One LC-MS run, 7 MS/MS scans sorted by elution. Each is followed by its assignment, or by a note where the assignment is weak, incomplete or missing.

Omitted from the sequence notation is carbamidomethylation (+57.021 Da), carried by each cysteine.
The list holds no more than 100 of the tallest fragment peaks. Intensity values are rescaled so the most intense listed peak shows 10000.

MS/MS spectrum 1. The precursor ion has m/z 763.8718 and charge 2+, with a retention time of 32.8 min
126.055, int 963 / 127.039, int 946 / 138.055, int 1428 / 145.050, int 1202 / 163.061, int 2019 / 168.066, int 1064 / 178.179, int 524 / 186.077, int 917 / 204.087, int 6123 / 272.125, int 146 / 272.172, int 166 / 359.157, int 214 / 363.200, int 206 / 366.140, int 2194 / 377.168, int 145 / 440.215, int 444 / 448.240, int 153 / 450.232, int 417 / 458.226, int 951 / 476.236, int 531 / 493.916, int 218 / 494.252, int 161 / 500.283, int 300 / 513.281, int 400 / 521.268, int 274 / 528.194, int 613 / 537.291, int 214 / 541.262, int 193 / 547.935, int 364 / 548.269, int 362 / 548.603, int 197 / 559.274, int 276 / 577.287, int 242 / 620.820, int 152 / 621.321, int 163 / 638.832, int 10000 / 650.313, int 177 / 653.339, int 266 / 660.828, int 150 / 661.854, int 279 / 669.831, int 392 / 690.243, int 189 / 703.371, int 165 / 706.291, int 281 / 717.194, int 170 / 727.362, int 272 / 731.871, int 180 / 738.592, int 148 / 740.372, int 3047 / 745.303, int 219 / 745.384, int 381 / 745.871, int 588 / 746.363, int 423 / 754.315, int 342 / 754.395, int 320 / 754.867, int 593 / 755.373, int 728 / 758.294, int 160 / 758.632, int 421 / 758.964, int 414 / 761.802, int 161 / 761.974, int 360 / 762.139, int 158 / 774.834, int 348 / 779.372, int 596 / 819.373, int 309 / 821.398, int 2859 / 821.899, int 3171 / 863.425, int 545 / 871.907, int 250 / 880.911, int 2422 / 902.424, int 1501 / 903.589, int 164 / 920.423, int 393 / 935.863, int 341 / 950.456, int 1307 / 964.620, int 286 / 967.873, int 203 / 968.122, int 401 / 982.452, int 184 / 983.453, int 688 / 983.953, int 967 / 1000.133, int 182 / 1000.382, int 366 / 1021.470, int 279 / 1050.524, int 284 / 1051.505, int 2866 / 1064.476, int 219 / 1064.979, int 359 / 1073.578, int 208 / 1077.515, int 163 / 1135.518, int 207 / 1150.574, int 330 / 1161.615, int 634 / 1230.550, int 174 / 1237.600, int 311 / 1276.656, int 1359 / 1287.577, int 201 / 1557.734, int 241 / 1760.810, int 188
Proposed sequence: TSTSVTSVNQ[Deamidated]ASTSR
Probability: 85%
Ion assignments:
- y10, 1051.505
- y9, 950.456
- b5-H2O, 458.226
- prec-H2O^2+ isotope, 755.373
- prec-H2O^2+, 754.867
- y8, 863.425
- b5, 476.236
- y4, 450.232
- y13^2+, 669.831
- y11, 1150.574
- y12, 1237.600
- b6-H2O, 559.274
- y5, 521.268
- b6, 577.287
- b4-H2O, 359.157
- y3, 363.200
- y6, 650.313
- b11, 1077.515
- a5, 448.240
- y13-H2O^2+, 660.828
- b3-H2O, 272.125
- b4, 377.168

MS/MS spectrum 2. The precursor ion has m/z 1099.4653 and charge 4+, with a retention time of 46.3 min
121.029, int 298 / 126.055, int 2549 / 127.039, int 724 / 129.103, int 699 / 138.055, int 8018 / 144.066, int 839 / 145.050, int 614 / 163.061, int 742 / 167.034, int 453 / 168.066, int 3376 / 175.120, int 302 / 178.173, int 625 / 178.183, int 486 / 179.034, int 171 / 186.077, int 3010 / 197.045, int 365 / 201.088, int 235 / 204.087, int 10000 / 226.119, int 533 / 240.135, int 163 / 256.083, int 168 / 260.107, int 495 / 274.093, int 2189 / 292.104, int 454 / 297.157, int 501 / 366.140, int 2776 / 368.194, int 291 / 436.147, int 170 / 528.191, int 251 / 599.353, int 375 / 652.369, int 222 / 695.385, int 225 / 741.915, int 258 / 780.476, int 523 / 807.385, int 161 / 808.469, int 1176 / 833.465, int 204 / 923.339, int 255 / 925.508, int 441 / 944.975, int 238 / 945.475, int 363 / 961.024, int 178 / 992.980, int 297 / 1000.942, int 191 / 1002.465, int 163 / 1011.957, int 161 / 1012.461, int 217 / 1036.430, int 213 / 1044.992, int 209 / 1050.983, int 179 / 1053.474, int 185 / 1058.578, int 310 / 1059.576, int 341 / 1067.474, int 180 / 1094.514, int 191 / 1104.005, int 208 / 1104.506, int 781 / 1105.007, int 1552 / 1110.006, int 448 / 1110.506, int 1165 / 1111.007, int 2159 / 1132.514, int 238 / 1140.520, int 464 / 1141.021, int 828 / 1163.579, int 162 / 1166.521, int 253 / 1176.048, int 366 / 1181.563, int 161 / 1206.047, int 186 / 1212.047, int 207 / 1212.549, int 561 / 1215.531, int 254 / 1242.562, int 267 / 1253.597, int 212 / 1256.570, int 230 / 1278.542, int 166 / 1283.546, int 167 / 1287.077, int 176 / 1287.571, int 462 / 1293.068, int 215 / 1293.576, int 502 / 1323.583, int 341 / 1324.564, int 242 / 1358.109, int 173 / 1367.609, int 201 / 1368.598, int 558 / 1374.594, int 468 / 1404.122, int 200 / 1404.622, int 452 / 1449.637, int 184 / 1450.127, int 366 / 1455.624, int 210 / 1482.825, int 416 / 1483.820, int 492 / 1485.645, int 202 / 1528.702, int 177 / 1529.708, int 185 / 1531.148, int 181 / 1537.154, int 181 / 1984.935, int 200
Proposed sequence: MQVDQEEPHTEEQQQQPQT[Phospho]PAENKAESEEMETSQAGSK at M+1
Probability: 55%
Ion assignments:
- y1-H2O, 129.103
- b2, 260.107
- b11, 1324.564
- y19^2+ isotope, 1012.461
- y20-H3PO4^2+, 1053.474
- y10, 1067.474
- y25-H3PO4^2+, 1358.109
- y12, 1283.546
- y8, 807.385
- y19^2+, 1011.957

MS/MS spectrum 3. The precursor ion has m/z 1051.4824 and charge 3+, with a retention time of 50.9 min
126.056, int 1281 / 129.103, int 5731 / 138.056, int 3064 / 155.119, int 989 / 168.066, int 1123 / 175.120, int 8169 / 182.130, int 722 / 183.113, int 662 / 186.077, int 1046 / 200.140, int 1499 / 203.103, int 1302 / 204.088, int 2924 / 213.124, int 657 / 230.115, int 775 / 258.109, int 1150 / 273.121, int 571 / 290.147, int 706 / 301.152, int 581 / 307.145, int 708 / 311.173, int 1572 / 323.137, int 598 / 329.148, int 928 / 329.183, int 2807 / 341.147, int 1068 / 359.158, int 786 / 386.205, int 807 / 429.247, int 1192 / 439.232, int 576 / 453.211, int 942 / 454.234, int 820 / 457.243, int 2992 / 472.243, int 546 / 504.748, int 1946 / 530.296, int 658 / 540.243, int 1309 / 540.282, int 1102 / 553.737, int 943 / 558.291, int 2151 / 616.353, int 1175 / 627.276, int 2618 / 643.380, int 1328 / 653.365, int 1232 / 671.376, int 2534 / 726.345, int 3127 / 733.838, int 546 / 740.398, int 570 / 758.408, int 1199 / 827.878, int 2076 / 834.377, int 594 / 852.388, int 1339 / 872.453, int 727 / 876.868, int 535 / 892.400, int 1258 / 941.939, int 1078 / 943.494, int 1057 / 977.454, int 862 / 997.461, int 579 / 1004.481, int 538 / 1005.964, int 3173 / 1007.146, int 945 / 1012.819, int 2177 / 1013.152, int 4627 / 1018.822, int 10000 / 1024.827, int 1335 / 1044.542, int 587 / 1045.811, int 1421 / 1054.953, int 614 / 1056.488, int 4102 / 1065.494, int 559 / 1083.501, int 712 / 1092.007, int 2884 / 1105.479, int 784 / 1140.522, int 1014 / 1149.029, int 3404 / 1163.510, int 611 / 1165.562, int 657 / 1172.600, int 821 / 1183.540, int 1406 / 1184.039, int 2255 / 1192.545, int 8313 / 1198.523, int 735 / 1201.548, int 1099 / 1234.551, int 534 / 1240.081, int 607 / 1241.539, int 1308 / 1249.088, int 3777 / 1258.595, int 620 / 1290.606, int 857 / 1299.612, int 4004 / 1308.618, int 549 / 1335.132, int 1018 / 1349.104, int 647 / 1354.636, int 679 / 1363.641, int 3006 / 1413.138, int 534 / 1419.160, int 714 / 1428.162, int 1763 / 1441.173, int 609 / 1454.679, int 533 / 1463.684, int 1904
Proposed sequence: KAEGATLSNATGAVESTSQAGDRGS[Phospho]VSSYDR
Probability: 98%
Ion assignments:
- prec-H3PO4^3+, 1018.822
- y24-H3PO4^2+, 1192.545
- y1, 175.120
- y21-H3PO4^2+, 1056.488
- y26-H3PO4^2+, 1299.612
- y25-H3PO4^2+, 1249.088
- y23-H3PO4^2+, 1149.029
- y20-H3PO4^2+, 1005.964
- y6, 726.345
- y28-H3PO4^2+, 1363.641
- b5, 457.243
- y22-H3PO4^2+, 1092.007
- b3, 329.183
- y5, 627.276
- b7, 671.376
- b6, 558.291
- y16-H3PO4^2+, 827.878
- y9-H3PO4^2+, 504.748
- y30-H3PO4^2+, 1463.684
- y29-H3PO4^2+, 1428.162
- b3-H2O, 311.173
- b2, 200.140
- prec-NH3^3+, 1045.811
- y8-H3PO4, 852.388
- a7, 643.380
- y4, 540.243
- y24^2+, 1241.539
- y17-H3PO4^2+, 892.400
- b7-H2O, 653.365
- b8, 758.408
- a5, 429.247
- int(AEG), 258.109
- b6-H2O, 540.282
- y18-H3PO4^2+, 941.939
- b10, 943.494
- y27-H3PO4^2+, 1335.132
- y9^2+, 553.737
- y3, 453.211
- int(AEGA), 329.148
- y19-H3PO4^2+, 977.454
- b13, 1172.600
- b4, 386.205
- int(EGAT), 359.158
- y21^2+, 1105.479
- int(GAT), 230.115
- b9, 872.453
- b2-H2O, 182.130
- y2, 290.147
- b2-NH3, 183.113
- a6, 530.296
- y20^2+, 1054.953
- b11, 1044.542
- int(ATGA), 301.152
- b5-H2O, 439.232
- y2-NH3, 273.121
- b8-H2O, 740.398
- b10^2+, 472.243
- y14-H3PO4^2+, 733.838
- y16^2+, 876.868

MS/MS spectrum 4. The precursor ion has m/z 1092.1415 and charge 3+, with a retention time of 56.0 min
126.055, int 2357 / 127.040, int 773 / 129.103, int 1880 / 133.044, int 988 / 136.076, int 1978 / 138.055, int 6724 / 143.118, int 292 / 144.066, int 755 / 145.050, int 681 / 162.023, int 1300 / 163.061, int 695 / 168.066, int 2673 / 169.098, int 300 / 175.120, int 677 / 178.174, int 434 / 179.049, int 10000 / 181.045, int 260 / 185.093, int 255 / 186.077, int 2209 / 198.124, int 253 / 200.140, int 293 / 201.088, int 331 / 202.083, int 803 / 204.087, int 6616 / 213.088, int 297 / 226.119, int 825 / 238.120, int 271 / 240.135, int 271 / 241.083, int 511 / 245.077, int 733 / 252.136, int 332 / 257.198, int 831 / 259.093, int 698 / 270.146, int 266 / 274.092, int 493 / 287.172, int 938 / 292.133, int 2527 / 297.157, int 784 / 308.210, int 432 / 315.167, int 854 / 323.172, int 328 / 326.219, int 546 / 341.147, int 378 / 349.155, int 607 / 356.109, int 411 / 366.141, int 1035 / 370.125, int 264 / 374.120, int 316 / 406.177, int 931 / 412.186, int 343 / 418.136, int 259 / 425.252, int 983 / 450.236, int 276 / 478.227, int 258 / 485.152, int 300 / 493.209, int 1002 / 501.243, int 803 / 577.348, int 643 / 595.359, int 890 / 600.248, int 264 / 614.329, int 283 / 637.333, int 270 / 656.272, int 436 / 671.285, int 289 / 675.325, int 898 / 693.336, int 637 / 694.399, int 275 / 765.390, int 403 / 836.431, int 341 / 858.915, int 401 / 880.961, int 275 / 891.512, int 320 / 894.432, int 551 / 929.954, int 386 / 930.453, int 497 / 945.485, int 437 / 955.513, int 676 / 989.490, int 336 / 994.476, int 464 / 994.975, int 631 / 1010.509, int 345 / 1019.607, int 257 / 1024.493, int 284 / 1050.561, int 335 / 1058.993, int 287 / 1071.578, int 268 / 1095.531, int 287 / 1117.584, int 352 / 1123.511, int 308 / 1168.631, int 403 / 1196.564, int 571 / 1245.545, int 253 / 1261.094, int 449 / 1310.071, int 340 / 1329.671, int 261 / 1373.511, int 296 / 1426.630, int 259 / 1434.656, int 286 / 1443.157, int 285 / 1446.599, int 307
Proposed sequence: KKS[Phospho]PATPQAKPDGAAGMAAEEEEDEYSGGLC
Probability: 90%
Not ruled out: KKSPAT[Phospho]PQAKPDGAAGMAAEEEEDEYSGGLC [5%]
The site of the modification is ambiguous.
Ion assignments, assuming the first:
- y1, 179.049
- b3-NH3^2+, 204.087
- y2, 292.133
- imm Y, 136.076
- b2^2+, 129.103
- y5, 493.209
- imm C(cam), 133.044
- int(PQAK), 425.252
- y4, 406.177
- b6-H2O, 675.325
- b6-H3PO4, 595.359
- int(SGGL), 315.167
- b2, 257.198
- int(PQ), 226.119
- int(SGG), 202.083
- int(PQA), 297.157
- int(ED), 245.077
- int(EE), 259.093
- b6, 693.336
- b20^2+ isotope, 994.975
- y3, 349.155
- b24-H3PO4^2+, 1196.564
- b18^2+, 894.432
- b3-H3PO4, 326.219
- int(EE-H2O), 241.083
- b19^2+ isotope, 930.453
- b20^2+, 994.476
- b25-H3PO4^2+, 1261.094
- b20-H3PO4^2+, 945.485
- y6, 656.272
- int(EED-H2O), 356.109
- b17^2+, 858.915
- b19^2+, 929.954
- int(PDGA), 341.147
- b10, 1117.584
- int(PDGAA), 412.186
- b25^2+, 1310.071
- b9, 989.490
- int(PAT-H2O), 252.136
- int(AE), 201.088
- b9-H3PO4, 891.512
- int(EED), 374.120
- b22^2+, 1123.511
- int(PA), 169.098
- int(PD), 213.088
- int(AK), 200.140
- b21^2+, 1058.993
- b29-H3PO4^2+, 1443.157
- b19-H3PO4^2+, 880.961
- int(PQAKPD), 637.333
- int(PAT), 270.146
- b12, 1329.671
- b10-H3PO4, 1019.607
- int(PD-CO), 185.093
- b24^2+, 1245.545
- int(PQ-CO), 198.124

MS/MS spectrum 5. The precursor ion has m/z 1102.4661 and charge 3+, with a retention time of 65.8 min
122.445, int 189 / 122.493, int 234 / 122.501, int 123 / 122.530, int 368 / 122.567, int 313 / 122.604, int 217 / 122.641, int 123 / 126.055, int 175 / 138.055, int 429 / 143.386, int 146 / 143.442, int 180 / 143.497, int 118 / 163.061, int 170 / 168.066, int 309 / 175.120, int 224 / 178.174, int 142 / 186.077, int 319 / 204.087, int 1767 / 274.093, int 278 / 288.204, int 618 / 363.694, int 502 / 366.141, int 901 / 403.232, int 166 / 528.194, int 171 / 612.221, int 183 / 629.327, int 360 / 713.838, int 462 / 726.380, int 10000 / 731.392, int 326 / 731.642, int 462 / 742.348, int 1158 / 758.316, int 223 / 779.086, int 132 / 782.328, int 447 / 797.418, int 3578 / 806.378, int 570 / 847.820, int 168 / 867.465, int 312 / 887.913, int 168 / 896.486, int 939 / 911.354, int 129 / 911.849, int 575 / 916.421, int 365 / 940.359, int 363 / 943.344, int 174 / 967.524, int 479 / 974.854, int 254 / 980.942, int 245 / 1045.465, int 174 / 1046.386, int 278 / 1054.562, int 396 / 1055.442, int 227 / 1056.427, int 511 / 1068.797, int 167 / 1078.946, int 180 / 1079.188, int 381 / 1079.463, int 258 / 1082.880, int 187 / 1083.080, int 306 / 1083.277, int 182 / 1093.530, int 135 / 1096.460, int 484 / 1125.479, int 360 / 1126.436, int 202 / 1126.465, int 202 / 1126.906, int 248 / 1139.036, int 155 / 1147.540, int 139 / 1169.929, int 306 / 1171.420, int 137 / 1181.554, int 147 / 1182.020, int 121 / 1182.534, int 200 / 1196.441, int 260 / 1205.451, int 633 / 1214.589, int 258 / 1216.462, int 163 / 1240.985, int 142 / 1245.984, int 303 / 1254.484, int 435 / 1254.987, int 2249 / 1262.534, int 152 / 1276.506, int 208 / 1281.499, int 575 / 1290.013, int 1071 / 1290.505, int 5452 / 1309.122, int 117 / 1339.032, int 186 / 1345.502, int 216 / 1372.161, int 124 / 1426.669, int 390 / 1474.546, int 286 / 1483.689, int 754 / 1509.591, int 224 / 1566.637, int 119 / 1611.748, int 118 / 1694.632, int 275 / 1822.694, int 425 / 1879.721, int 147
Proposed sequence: GHCQ[Deamidated]EGLCICEEGYQGPDCSAVAPPEDLR
Probability: 45%
Ion assignments:
- y6, 726.380
- b23^2+, 1290.505
- y7, 797.418
- b22^2+, 1254.987
- y14^2+, 742.348
- y8, 896.486
- y14, 1483.689
- b21^2+, 1205.451
- y2, 288.204
- b15^2+, 911.849
- b23-H2O^2+, 1281.499
- y15^2+, 806.378
- b9, 1056.427
- y6^2+, 363.694
- prec-H2O^3+, 1096.460
- y9, 967.524
- y13^2+, 713.838
- b15, 1822.694
- y10, 1054.562
- y13, 1426.669
- y17^2+, 916.421
- b16^2+, 940.359
- y20^2+, 1125.479
- y5, 629.327
- b20^2+, 1169.929
- b22-H2O^2+, 1245.984
- b12, 1474.546
- b14, 1694.632
- b21-H2O^2+, 1196.441
- y11, 1214.589
- y18^2+, 980.942
- y1, 175.120
- b27^2+, 1509.591
- b11, 1345.502
- b24^2+, 1339.032
- y19^2+, 1045.465
- b8, 943.344
- b14^2+, 847.820
- y16^2+, 887.913
- y3, 403.232
- b10, 1216.462
- b16, 1879.721
- y21^2+, 1182.020
- y15, 1611.748

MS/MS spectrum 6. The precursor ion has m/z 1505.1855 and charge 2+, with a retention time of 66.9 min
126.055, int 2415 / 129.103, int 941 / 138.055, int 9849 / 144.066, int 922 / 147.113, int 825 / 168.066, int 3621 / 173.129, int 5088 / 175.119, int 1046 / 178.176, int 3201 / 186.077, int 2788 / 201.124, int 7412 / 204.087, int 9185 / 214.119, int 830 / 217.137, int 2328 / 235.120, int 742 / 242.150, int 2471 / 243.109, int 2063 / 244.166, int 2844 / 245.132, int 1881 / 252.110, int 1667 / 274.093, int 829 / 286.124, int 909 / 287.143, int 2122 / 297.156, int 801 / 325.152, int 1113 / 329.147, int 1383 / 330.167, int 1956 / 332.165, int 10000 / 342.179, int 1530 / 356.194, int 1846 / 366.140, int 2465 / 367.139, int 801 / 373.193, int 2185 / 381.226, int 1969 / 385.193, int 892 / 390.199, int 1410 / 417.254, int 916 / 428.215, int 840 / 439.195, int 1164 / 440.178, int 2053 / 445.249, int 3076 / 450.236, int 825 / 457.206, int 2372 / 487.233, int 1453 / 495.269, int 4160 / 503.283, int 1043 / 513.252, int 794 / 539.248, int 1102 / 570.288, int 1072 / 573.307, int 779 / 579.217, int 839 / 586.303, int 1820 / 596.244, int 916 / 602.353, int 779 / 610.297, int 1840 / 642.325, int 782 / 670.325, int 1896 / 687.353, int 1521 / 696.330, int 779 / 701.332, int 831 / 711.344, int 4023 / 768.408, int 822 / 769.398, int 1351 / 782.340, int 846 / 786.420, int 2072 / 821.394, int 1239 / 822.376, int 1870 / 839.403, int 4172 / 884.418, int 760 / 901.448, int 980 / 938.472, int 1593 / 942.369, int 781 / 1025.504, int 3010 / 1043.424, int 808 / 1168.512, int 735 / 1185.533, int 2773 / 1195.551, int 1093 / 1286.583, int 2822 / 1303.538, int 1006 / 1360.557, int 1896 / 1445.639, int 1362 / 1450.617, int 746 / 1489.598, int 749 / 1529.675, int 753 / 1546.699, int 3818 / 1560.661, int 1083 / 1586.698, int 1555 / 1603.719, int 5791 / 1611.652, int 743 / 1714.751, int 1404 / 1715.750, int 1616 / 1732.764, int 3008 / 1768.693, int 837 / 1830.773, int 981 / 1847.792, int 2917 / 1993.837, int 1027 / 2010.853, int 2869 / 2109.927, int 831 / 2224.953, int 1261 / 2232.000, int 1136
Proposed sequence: QLAPGMVQQMQSVCSDCNGEGEVINEK at M+1
Probability: 35%
Not ruled out: Q[Deamidated]LAPGMVQQMQSVCSDCNGEGEVINEK [5%]
Either deamidation, or the instrument picked a heavier isotope.
Ion assignments, assuming the first:
- b2, 242.150
- y3, 390.199
- y4, 503.283
- y1-H2O, 129.103
- y1, 147.113
- b5-NH3, 450.236
- y5, 602.353
- y13, 1450.617

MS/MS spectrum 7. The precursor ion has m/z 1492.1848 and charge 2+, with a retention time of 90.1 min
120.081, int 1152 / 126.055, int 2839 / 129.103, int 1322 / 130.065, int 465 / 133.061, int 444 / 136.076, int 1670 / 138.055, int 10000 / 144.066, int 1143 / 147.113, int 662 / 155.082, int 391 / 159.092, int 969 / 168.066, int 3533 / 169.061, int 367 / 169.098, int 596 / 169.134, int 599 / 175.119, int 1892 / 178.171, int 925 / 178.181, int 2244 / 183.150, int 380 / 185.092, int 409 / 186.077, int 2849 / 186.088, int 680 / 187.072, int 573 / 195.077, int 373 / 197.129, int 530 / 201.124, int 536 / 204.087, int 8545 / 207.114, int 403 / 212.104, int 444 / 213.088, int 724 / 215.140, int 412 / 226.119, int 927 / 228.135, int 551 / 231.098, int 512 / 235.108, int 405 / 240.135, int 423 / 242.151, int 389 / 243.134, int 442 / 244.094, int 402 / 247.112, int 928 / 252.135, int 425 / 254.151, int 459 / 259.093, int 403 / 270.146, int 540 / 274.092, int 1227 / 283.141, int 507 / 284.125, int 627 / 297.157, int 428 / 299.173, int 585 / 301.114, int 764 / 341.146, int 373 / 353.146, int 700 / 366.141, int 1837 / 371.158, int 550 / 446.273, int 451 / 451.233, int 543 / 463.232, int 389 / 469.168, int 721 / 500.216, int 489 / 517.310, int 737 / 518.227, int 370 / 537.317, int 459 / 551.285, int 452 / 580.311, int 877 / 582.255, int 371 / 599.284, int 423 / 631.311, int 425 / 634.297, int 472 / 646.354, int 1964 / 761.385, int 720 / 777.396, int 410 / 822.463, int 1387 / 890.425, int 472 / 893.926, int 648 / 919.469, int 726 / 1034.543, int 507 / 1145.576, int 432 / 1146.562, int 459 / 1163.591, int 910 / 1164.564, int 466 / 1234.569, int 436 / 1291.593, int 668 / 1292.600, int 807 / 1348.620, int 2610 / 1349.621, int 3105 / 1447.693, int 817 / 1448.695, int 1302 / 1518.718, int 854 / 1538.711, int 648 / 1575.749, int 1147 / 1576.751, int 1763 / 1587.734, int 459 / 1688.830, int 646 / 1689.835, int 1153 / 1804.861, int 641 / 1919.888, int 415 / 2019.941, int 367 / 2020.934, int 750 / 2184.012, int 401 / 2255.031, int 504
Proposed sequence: GQDANLEAYTDDLGAVGGACLEDEASALR at M+2
Probability: 98%
Ion assignments:
- y13 isotope, 1349.621
- y13, 1348.620
- y6, 646.354
- y1, 175.119
- y16 isotope, 1576.751
- imm Y, 136.076
- y14 isotope, 1448.695
- y17 isotope, 1689.835
- y16, 1575.749
- y15, 1518.718
- y14, 1447.693
- y12 isotope, 1292.600
- b3, 301.114
- y20 isotope, 2020.934
- y5, 517.310
- b5-NH3, 469.168
- y7, 761.385
- b2, 186.088
- y12, 1291.593
- y18-NH3^2+, 893.926
- y17, 1688.830
- y8, 890.425
- y4, 446.273
- y11, 1234.569
- b6, 599.284
- b6-NH3, 582.255
- y20, 2019.941
- b2-NH3, 169.061

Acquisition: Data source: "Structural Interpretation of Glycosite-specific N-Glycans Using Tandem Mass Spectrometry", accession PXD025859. The sample: organism: Mus musculus; material: brain; treatment: untreated; extract: MAX glycopeptide enrichment. Proteolysis was carried out with trypsin. Note that the data were acquired on Orbitrap Fusion Lumos with HCD fragmentation.